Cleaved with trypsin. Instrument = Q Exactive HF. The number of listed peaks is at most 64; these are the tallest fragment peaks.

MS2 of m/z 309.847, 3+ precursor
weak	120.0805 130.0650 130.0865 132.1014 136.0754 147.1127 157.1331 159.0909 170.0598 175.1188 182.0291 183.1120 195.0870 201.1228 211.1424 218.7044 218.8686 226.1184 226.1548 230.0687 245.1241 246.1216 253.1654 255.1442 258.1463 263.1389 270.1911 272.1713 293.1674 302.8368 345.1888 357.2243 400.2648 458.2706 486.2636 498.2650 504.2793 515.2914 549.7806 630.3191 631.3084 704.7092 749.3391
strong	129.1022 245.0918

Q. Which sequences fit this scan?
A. {"ALLDDKPR": "99%"}

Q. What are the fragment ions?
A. a2 = 157.13; y1 = 175.12; y2-NH3 = 255.14; y4^2 = 258.15; y2 = 272.17; y3 = 400.26; y4-NH3 = 498.27; y4 = 515.29; y5 = 630.32

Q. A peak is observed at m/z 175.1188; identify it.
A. mz=175.1188; ion=y1; description=the last residue (R), charge 1+